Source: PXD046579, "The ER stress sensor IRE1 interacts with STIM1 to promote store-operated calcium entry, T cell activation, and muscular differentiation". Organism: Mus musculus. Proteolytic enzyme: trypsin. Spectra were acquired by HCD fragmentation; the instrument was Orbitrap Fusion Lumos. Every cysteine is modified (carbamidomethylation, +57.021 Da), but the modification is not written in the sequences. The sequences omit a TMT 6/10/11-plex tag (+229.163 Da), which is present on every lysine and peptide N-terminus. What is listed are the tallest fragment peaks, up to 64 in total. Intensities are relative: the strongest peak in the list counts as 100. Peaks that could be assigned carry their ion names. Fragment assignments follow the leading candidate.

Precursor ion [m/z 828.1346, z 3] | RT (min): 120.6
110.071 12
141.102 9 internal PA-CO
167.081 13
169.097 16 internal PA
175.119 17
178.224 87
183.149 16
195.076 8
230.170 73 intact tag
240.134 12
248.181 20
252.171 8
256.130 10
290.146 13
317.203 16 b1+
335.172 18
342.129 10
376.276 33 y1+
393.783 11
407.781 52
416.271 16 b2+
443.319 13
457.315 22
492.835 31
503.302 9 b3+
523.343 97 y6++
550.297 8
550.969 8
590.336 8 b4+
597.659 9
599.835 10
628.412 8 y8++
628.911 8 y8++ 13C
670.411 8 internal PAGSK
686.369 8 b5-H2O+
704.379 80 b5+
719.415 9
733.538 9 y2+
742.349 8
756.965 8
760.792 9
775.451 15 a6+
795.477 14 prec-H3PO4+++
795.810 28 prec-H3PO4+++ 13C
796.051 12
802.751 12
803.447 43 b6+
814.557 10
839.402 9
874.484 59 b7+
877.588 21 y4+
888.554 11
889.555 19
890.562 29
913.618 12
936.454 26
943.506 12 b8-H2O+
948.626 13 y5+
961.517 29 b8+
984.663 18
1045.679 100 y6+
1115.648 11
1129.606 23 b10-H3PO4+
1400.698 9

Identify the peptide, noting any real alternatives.
SVSSNVASVS[+79.9663]PIPAGSKK - 98%

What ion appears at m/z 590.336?
At m/z 590.336 the ion is b4+, which denotes the first 4 residues (SVSS), charge 1+.